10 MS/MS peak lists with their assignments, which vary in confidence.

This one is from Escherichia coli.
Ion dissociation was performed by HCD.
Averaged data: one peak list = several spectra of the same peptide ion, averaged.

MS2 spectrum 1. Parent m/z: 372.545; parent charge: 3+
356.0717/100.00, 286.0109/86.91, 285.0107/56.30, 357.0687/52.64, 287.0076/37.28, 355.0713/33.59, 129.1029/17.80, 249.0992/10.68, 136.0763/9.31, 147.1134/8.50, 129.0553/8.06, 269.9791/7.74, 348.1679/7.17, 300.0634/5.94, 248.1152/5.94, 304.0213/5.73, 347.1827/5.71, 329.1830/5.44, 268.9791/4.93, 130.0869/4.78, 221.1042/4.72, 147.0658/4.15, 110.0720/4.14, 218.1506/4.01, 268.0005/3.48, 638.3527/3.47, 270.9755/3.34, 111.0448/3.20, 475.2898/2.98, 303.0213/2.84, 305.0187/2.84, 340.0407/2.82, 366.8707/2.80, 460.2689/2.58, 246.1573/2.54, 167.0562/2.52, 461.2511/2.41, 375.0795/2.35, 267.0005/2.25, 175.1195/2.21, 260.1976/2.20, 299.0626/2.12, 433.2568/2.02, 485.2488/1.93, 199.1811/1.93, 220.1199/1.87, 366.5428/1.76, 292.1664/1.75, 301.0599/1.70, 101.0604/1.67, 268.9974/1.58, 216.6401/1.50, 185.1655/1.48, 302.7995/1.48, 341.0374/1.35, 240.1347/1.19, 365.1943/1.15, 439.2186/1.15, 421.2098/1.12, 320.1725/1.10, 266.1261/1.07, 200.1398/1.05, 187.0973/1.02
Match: QHVIYKEAK, 99%
PTMs: none
Elemental formula: C51H82N14O14
Fragment matches:
ion	m/z
imm(H)	110.0720
y(1)-H2O	129.1029
y(1)-NH3	130.0869
imm(Y)	136.0763
y(1)	147.1134
y(2)-H2O	200.1398
y(2)	218.1506
b(2)-H2O	248.1152
b(2)-NH3	249.0992
b(2)	266.1261
y(3)-H2O	329.1830
b(3)-NH3	348.1679
b(3)	365.1943
p-H2O+++	366.5428
p-NH3+++	366.8707
b(4)-H2O	460.2689
b(4)-NH3	461.2511
y(4)	475.2898
y(5)	638.3527

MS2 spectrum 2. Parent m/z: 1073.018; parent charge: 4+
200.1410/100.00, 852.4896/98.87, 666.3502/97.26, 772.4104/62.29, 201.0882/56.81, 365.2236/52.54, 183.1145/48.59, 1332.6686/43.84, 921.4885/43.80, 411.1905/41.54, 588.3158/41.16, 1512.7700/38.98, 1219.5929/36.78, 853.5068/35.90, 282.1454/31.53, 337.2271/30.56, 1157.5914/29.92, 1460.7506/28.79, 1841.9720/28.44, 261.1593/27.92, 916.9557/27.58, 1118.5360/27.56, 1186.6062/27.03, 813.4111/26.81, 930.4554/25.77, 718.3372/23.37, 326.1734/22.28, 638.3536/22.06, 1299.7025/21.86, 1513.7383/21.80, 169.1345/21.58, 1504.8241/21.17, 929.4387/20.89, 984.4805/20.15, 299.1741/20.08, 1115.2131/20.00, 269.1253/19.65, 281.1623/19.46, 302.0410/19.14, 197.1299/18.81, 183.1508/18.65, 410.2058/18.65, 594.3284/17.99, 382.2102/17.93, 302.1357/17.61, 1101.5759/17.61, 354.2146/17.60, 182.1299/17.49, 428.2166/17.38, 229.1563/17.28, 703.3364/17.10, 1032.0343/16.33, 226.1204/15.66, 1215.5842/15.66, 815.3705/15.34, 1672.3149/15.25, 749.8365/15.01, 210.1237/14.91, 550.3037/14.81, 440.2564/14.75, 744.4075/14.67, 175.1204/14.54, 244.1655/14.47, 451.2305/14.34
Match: QVAEYADGIGPDYHMLIEETSQPGNIKLTGMVQDAQQNK, 90%
PTMs: none
Elemental formula: C184H290N50O64S2
Fragment matches:
ion	m/z
a(2)	200.1410
b(2)-H2O	210.1237
y(2)	261.1593
internal PGN	269.1253
b(3)-H2O	281.1623
b(3)-NH3	282.1454
b(3)	299.1741
internal PGNI	382.2102
b(4)-H2O	410.2058
b(4)-NH3	411.1905
b(4)	428.2166
y(5)	588.3158
y(6)	703.3364
b(14)-H2O++	749.8365
b(15)-H2O++	815.3705
y(17)++	921.4885
b(9)-H2O	929.4387
y(10)	1118.5360
y(11)	1219.5929
y(12)	1332.6686
y(13)	1460.7506
y(17)	1841.9720

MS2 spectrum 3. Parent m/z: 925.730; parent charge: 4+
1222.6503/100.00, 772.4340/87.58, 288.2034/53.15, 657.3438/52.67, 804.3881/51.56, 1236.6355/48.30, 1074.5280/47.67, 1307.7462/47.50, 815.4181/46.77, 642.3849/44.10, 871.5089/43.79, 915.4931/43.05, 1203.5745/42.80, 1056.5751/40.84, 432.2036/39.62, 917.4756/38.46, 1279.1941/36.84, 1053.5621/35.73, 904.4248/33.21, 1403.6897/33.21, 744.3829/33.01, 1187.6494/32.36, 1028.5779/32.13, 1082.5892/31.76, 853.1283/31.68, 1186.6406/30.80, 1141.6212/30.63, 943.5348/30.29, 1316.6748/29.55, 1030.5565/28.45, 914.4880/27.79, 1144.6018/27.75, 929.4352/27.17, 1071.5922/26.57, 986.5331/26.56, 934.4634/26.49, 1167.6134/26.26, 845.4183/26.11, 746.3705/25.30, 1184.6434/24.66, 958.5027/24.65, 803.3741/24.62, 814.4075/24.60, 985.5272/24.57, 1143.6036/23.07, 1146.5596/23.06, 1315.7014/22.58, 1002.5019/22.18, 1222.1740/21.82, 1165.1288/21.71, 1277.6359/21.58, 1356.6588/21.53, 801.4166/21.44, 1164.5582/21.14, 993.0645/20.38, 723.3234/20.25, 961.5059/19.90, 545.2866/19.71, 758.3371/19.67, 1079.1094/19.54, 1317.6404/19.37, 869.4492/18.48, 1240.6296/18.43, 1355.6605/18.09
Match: QYGPAASAVILPQLTSQNVTFDN[Deamidated]VQNAVGADLQIR, 45%; or QYGPAASAVILPQLTSQN[Deamidated]VTFDNVQNAVGADLQIR, 45%
Fragment matches, assuming the first:
ion	m/z
y(2)	288.2034
y(7)	772.4340
b(9)	845.4183
y(8)	871.5089
b(10)	958.5027
b(11)-H2O	1053.5621
y(10)	1056.5751
b(11)	1071.5922
y(11)-NH3	1167.6134
y(11)	1184.6434

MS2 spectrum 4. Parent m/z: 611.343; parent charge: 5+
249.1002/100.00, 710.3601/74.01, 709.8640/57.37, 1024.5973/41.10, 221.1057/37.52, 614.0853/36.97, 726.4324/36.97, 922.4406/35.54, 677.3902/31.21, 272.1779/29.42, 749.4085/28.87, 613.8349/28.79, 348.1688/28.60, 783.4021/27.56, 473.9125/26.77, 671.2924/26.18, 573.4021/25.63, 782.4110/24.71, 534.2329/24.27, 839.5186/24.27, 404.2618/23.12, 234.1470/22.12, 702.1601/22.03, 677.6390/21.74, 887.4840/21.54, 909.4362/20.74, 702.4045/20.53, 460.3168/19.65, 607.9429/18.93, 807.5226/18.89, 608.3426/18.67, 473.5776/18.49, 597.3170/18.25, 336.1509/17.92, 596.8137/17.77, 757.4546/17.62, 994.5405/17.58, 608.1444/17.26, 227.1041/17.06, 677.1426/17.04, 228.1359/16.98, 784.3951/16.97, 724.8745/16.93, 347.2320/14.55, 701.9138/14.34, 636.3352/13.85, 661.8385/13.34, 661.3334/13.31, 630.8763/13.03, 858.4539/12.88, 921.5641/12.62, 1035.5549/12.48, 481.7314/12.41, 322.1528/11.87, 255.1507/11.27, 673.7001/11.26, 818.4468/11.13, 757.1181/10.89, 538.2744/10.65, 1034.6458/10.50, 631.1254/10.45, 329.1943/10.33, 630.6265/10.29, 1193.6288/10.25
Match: Q[Gln->pyro-Glu]HVADHLAKLEKWQTHLINPHIILSK, 99%
PTMs: cyclisation to pyroglutamate on Q1
Elemental formula: C141H222N40O36
Fragment matches:
ion	m/z
a(2)	221.1057
y(2)	234.1470
b(2)	249.1002
b(6)++	336.1509
y(3)	347.2320
b(3)	348.1688
y(7)++	404.2618
y(4)	460.3168
b(5)	534.2329
y(5)	573.4021
p-NH3^5	607.9429
p-NH3^5 iso1	608.1444
p-NH3^5 iso2	608.3426
b(6)	671.2924
b(17)+++	673.7001
b(19)+++	749.4085
y(19)+++	757.1181
y(13)++	757.4546
y(7)	807.5226
y(8)	921.5641
y(9)	1034.6458

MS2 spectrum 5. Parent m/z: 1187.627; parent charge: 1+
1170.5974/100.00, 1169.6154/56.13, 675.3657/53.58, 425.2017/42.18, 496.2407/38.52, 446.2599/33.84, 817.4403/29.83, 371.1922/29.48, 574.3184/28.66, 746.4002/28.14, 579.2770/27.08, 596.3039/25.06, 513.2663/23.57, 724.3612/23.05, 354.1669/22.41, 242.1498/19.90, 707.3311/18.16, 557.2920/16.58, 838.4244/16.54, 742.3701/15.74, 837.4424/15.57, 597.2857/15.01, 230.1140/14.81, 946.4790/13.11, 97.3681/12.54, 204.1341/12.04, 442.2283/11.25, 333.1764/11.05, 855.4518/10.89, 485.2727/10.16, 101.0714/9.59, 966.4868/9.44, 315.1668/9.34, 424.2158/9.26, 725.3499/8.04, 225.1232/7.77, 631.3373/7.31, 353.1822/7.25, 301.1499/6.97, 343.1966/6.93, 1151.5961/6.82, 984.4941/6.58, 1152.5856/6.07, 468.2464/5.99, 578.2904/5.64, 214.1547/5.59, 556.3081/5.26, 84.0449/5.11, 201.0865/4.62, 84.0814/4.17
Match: QLEAATQLEGK, 99%
PTMs: none
Elemental formula: C50H86N14O19
Fragment matches:
ion	m/z
imm(E-H2O)	84.0449
imm(K-NH3)	84.0814
a(1)	101.0714
internal EA	201.0865
y(2)	204.1341
a(2)	214.1547
internal TQ	230.1140
b(2)	242.1498
internal ATQ	301.1499
y(3)-H2O	315.1668
y(3)	333.1764
a(3)	343.1966
b(3)	371.1922
b(4)	442.2283
y(4)	446.2599
a(5)	485.2727
b(5)-NH3	496.2407
b(5)	513.2663
y(5)-H2O	556.3081
y(5)-NH3	557.2920
y(5)	574.3184
b(6)-H2O	596.3039
b(6)-NH3	597.2857
y(6)	675.3657
b(7)-H2O	724.3612
b(7)-NH3	725.3499
b(7)	742.3701
y(7)	746.4002
y(8)	817.4403
b(8)-H2O	837.4424
b(8)-NH3	838.4244
b(8)	855.4518
y(9)	946.4790
b(9)-H2O	966.4868
b(9)	984.4941
p-H2O	1169.6154
p-NH3	1170.5974

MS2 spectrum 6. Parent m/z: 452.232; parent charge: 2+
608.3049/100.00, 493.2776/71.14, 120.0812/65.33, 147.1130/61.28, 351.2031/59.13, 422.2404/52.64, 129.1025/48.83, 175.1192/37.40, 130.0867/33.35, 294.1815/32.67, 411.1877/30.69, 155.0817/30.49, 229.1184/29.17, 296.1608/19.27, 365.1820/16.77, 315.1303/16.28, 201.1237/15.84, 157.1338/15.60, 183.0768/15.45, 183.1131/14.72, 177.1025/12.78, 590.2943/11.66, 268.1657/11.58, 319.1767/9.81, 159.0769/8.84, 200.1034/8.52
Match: Q[Gln->pyro-Glu]ALDAAGFK, 99%
PTMs: cyclisation to pyroglutamate on Q1
Elemental formula: C41H62N10O13
Fragment matches:
ion	m/z
imm(F)	120.0812
y(1)-H2O	129.1025
y(1)-NH3	130.0867
y(1)	147.1130
a(2)	155.0817
b(2)	183.0768
internal AAG	200.1034
internal LD-CO	201.1237
internal LD	229.1184
a(3)	268.1657
y(2)	294.1815
b(3)	296.1608
internal DAAG	315.1303
y(3)	351.2031
b(4)	411.1877
y(4)	422.2404
y(5)	493.2776
y(6)-H2O	590.2943
y(6)	608.3049

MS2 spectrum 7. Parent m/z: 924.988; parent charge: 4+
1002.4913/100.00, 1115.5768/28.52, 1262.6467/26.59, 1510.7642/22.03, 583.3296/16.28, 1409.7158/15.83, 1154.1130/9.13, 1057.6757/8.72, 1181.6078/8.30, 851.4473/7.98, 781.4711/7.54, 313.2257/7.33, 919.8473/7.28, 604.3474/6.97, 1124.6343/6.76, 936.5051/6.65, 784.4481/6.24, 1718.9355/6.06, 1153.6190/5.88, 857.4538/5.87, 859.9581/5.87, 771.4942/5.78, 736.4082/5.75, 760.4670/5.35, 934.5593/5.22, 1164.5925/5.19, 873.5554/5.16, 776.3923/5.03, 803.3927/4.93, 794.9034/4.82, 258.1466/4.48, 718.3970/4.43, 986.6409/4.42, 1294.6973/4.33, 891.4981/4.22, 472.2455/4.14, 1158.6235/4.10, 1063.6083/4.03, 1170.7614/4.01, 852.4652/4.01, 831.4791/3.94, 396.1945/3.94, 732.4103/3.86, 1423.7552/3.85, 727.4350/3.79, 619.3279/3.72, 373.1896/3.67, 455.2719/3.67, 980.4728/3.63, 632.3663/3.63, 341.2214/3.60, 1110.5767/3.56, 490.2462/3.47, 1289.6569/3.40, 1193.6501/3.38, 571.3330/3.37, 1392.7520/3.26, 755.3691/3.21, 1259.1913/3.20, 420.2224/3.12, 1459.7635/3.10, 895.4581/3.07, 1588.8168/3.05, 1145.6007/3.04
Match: QANQALSHFIAPLPFQNTPVVETMQYGALLGGKR, 90%
PTMs: none
Elemental formula: C167H262N46O47S
Fragment matches:
ion	m/z
b(9)-H2O++	490.2462
b(14)-NH3++	736.4082
y(8)	771.4942
y(16)-NH3++	851.4473
y(16)++	859.9581
y(9)	934.5593
b(9)-NH3	980.4728
b(10)	1110.5767
y(21)++	1153.6190
y(21)++ iso1	1154.1130
b(11)-NH3	1164.5925
b(11)	1181.6078
y(11)	1193.6501
y(12)	1294.6973
y(13)	1423.7552
y(16)	1718.9355

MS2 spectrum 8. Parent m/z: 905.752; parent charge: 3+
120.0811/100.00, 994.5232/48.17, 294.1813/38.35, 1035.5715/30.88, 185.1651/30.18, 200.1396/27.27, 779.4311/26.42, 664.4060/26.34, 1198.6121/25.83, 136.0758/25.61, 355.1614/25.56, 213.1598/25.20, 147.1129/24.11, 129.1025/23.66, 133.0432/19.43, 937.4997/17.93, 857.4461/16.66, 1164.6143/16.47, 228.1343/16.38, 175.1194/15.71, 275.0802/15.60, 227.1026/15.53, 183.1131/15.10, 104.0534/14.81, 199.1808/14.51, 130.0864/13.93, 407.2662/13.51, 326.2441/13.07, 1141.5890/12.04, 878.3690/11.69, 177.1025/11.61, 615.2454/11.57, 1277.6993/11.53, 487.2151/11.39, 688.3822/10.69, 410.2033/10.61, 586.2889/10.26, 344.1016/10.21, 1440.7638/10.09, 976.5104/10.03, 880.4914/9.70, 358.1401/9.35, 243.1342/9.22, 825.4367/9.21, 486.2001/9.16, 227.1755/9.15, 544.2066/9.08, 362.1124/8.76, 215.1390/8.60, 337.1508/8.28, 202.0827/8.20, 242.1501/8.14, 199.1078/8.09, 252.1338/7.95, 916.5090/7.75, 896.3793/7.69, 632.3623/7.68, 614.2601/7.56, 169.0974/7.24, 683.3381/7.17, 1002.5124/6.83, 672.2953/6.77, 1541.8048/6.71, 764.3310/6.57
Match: QVSGMEYTLC[Carbamidomethyl]NSFGFGGTN[Deamidated]GSLIFK, 99%
PTMs: carbamidomethylation on C10 and deamidation on N19
Elemental formula: C120H179N29O39S2
Fragment matches:
ion	m/z
imm(M)	104.0534
imm(F)	120.0811
y(1)-H2O	129.1025
y(1)-NH3	130.0864
imm(C(cam))	133.0432
imm(Y)	136.0758
y(1)	147.1129
internal LI-CO	199.1808
a(2)	200.1396
internal NS	202.0827
internal TL	215.1390
internal LI	227.1755
b(2)	228.1343
internal C[Carbamidomethyl]N	275.0802
y(2)	294.1813
internal C[Carbamidomethyl]NS-H2O	344.1016
b(4)-NH3	355.1614
internal C[Carbamidomethyl]NS	362.1124
y(3)	407.2662
b(5)-NH3	486.2001
b(6)-H2O	614.2601
b(6)-NH3	615.2454
y(6)	664.4060
y(7)	779.4311
b(8)-H2O	878.3690
b(8)	896.3793
y(9)	937.4997
y(10)-H2O	976.5104
y(10)	994.5232
y(11)	1141.5890
y(12)	1198.6121

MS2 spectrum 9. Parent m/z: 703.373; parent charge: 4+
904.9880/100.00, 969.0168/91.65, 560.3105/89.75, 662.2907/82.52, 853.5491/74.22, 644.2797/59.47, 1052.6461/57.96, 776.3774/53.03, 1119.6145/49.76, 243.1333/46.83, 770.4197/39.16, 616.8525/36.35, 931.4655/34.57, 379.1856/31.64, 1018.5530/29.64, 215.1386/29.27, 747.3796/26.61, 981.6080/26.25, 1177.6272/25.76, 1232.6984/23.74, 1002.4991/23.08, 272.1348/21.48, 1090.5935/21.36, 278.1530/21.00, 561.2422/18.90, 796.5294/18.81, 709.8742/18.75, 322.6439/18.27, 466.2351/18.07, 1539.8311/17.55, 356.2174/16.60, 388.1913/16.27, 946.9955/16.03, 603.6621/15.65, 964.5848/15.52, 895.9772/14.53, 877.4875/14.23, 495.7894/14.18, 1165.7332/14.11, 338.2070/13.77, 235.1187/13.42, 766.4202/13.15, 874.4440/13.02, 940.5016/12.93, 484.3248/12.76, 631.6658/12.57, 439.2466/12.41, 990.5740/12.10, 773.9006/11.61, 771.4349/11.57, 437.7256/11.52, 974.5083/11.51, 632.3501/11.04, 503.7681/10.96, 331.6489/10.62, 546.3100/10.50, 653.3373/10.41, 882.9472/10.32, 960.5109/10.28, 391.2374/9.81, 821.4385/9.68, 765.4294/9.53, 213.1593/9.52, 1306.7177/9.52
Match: RDGTMTLVGAPATPHKSPEVFNLIMK, 99%
PTMs: none
Elemental formula: C124H204N34O36S2
Fragment matches:
ion	m/z
internal LV	213.1593
internal TL	215.1386
internal PH	235.1187
b(2)	272.1348
y(2)	278.1530
b(6)-H2O++	322.6439
b(6)++	331.6489
b(7)-H2O++	379.1856
b(7)++	388.1913
y(3)	391.2374
b(8)++	437.7256
b(9)++	466.2351
b(5)	561.2422
y(16)+++	603.6621
internal PATPHK	632.3501
b(6)-H2O	644.2797
b(6)	662.2907
y(6)	765.4294
y(13)++	770.4197
b(8)	874.4440
y(16)-H2O++	895.9772
y(16)++	904.9880
b(9)	931.4655
y(17)++	940.5016
y(18)-NH3++	960.5109
y(18)++	969.0168
a(10)	974.5083
b(10)	1002.4991
y(19)++	1018.5530
y(9)	1090.5935
y(10)	1177.6272
y(13)	1539.8311

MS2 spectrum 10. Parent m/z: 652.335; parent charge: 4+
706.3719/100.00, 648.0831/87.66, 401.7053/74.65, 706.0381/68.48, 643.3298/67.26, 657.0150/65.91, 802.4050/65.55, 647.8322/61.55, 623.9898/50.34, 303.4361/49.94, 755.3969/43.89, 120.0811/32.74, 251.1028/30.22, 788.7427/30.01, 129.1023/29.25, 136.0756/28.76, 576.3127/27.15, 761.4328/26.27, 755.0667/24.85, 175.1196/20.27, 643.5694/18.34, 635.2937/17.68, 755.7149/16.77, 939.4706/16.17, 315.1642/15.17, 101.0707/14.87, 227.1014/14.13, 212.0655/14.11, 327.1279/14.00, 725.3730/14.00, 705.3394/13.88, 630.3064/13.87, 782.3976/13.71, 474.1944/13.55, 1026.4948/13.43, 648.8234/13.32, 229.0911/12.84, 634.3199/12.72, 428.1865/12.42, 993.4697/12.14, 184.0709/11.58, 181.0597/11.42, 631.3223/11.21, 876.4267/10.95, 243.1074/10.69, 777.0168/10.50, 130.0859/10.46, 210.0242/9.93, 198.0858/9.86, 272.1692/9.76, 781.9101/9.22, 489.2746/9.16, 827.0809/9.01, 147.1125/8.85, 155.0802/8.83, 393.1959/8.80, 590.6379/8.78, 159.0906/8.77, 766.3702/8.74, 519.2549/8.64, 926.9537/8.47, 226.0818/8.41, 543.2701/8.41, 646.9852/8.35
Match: QNTFFVTNSGVQNRLETNRQPR, 90%
PTMs: none
Elemental formula: C110H176N38O36
Fragment matches:
ion	m/z
a(1)	101.0707
imm(F)	120.0811
y(1)	175.1196
b(2)-NH3	226.0818
b(2)	243.1074
y(2)	272.1692
internal VTN	315.1642
b(3)-NH3	327.1279
b(4)-NH3	474.1944
y(9)-H2O++	576.3127
y(16)+++	623.9898
p-H2O++++	647.8322
p-NH3++++	648.0831
y(17)+++	657.0150
y(18)+++	706.0381
y(11)++	706.3719
y(19)+++	755.0667
y(19)+++ iso1	755.3969
y(20)+++	788.7427
y(15)-NH3++	876.4267
y(16)-NH3++	926.9537